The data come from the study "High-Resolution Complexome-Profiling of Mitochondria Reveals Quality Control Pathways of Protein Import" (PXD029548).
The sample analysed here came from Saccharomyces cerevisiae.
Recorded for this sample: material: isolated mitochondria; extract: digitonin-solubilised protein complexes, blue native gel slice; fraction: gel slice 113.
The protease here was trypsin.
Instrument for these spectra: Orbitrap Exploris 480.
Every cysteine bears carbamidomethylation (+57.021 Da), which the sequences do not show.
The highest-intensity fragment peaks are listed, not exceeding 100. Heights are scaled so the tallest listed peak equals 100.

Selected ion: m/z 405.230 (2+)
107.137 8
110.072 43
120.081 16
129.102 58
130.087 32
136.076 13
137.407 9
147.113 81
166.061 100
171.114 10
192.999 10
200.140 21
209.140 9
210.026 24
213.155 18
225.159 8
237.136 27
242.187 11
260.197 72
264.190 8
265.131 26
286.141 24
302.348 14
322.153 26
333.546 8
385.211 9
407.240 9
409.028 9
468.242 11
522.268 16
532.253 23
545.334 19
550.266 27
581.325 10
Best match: [+27.9949]-HVGLDIK (90%)
Mods: formylation on the N-terminus | Bond coverage: 5 of 6 | Source protein: Isocitrate dehydrogenase [NAD] subunit 1, mitochondrial (IDH1, P28834) | Residues: 286-292 | Species: Saccharomyces cerevisiae | Residues the ladder does not order: L4-D5
Assigned peaks: 166.061 is b1, 147.113 is y1, 260.197 is y2, 129.102 is y1-H2O, 110.072 is immonium H, 130.087 is y1-NH3, 237.136 is a2, 550.266 is b5, 322.153 is b3, 265.131 is b2, 286.141 is internal GLD, 532.253 is b5-H2O, 545.334 is y5, 522.268 is a5, 242.187 is y2-H2O, 171.114 is internal GL, 385.211 is internal VGLD